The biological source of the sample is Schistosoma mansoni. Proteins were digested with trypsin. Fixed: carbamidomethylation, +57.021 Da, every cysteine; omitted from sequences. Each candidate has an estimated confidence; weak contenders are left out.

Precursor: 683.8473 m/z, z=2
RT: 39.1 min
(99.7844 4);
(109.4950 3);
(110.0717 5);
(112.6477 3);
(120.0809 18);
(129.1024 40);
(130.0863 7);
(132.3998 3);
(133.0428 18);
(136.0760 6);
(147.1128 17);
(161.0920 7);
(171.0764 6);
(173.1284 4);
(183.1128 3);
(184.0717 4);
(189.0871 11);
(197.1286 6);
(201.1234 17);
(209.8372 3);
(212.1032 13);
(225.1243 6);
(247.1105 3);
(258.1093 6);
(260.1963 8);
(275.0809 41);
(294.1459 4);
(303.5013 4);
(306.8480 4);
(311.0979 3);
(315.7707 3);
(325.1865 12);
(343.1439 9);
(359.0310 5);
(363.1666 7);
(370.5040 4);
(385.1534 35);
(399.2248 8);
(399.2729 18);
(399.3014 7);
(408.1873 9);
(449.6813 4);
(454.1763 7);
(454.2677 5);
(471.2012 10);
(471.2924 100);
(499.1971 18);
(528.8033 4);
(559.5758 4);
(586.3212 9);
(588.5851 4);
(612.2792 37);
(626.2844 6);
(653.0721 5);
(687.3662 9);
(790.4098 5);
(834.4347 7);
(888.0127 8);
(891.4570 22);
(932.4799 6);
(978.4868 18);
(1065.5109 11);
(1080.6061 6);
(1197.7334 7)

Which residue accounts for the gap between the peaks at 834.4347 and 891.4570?
The difference is 57.0223, which corresponds to glycine (G), residue mass 57.0215.

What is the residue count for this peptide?
It contains 13 residues.

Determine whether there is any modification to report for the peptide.
No.

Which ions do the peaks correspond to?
[(147.1128, "y1+ +K"), (260.1963, "y2+ +L"), (471.2924, "y4+ +PN"), (586.3212, "y5+ +D"), (687.3662, "y6+ +T"), (834.4347, "y7+ +F"), (891.4570, "y8+ +G"), (978.4868, "y9+ +S"), (1065.5109, "y10+ +S"), (201.1234, "b2+ +IS"), (129.1024, "y1-H2O+"), (130.0863, "y1-NH3+"), (454.2677, "y4-NH3+"), (183.1128, "b2-H2O+"), (173.1284, "a2+"), (325.1865, "internal-PNL"), (120.0809, "imm. F")]

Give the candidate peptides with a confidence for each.
1. ISTSSGFTDPNLK (99%)

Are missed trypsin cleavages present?
None were missed.